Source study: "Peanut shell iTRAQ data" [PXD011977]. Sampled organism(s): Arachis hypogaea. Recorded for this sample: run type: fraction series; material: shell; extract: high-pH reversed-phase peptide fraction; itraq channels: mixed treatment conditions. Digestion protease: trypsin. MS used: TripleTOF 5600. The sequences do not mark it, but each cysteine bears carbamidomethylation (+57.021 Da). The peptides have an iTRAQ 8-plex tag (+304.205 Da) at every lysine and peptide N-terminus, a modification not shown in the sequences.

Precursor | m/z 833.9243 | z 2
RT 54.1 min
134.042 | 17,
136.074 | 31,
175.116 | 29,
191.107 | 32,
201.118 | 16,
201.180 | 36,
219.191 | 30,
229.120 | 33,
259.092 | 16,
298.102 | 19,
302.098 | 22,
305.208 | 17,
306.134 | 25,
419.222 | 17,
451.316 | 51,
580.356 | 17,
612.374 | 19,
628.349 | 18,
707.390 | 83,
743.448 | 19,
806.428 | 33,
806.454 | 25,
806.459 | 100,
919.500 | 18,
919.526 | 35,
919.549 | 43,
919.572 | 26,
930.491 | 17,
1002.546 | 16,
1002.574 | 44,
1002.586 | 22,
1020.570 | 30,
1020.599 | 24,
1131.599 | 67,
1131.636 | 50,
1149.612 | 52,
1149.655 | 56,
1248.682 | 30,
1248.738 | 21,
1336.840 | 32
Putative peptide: SVTDVITEVVEGD [almost certain, 99%]
Explained intensity: 29%; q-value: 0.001; Peptide ends: one end was not made by the enzyme; Order not shown by the fragments: S1-D4, V10-D13
Fragment annotation:
134.042 | 17 ?,
136.074 | 31 ?,
175.116 | 29 ?,
191.107 | 32 ?,
201.118 | 16 ?,
201.180 | 36 ?,
219.191 | 30 ?,
229.120 | 33 ?,
259.092 | 16 ?,
298.102 | 19 ?,
302.098 | 22 y3-H2O,
305.208 | 17 ?,
306.134 | 25 ?,
419.222 | 17 ?,
451.316 | 51 ?,
580.356 | 17 ?,
612.374 | 19 ?,
628.349 | 18 ?,
707.390 | 83 b4,
743.448 | 19 ?,
806.428 | 33 ?,
806.454 | 25 b5,
806.459 | 100 ?,
919.500 | 18 ?,
919.526 | 35 ?,
919.549 | 43 b6,
919.572 | 26 ?,
930.491 | 17 ?,
1002.546 | 16 ?,
1002.574 | 44 b7-H2O,
1002.586 | 22 ?,
1020.570 | 30 ?,
1020.599 | 24 b7,
1131.599 | 67 ?,
1131.636 | 50 b8-H2O,
1149.612 | 52 b8,
1149.655 | 56 ?,
1248.682 | 30 b9,
1248.738 | 21 ?,
1336.840 | 32 ?